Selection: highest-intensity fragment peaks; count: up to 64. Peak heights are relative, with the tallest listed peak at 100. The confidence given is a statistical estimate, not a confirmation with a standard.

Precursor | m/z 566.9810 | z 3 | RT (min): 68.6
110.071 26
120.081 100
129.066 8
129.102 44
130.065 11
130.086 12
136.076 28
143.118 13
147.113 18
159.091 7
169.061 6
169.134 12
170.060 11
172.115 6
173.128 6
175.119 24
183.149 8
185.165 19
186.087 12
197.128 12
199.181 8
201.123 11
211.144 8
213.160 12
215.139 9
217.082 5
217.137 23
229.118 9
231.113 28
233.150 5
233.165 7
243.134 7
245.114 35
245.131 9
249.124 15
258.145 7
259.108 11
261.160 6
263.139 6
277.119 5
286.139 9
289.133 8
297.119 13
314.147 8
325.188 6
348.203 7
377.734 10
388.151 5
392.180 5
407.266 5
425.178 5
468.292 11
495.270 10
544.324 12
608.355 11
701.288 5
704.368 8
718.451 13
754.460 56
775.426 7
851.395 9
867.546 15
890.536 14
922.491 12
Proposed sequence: EFEGQQIIPLHFLK
Match probability: 0.90
PTMs: none
Calculated mass: 1697.9141 Da
Precursor error: +4.2 ppm
Share of listed intensity explained: 43%
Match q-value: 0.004
Neutral mass: 1697.921 Da
Termini: one end was not made by the enzyme
Order not fixed by the main ion series: E1-F2, E3-I7, P9-L10, F12-L13
Peak annotations: H immonium 110.071, F immonium 120.081, y1-H2O 129.102, y1-NH3 130.086, y1 147.113, a2 249.124, b2-H2O 259.108, b2 277.119, int GQQ 314.147, int PLH 348.203, y6 2+ 377.734, b3-H2O 388.151, y3 407.266, int PLHF 495.270, y4 544.324, int PLHFL 608.355, b6-H2O 701.288, y6 754.460, y7 867.546

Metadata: The digest was prepared with trypsin. The measurements used Orbitrap Exploris 480 as the mass spectrometer and HCD for fragmentation.